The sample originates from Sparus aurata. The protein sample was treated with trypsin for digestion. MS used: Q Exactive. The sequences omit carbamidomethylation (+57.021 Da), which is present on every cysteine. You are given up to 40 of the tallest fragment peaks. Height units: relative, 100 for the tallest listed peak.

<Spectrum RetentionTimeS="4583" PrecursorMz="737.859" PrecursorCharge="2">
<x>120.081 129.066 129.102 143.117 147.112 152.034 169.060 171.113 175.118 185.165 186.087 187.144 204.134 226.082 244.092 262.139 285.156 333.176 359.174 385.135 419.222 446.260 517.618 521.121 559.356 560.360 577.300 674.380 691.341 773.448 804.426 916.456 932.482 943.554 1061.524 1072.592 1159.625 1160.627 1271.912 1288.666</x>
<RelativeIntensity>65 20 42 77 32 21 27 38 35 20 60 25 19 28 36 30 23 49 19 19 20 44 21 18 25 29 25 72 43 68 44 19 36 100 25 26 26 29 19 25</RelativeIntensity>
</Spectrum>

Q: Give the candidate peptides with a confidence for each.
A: GLNEEQLNMLADK (confidence 0.90)

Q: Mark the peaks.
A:
| m/z | ion |
|---|---|
| 129.102 | y1-H2O |
| 143.117 | a2 |
| 147.112 | y1 |
| 171.113 | b2 |
| 262.139 | y2 |
| 285.156 | b3 |
| 333.176 | y3 |
| 359.174 | int LNM |
| 446.260 | y4 |
| 577.300 | y5 |
| 691.341 | y6 |
| 804.426 | y7 |
| 932.482 | y8 |
| 1061.524 | y9 |
Likely co-fragmented peptide: GQESEGLVDASIIR [z=2] - y1 175.118, b2 186.087, y5 559.356, y6 674.380, y7 773.448, y9 943.554, y10 1072.592, y11 1159.625, y12 1288.666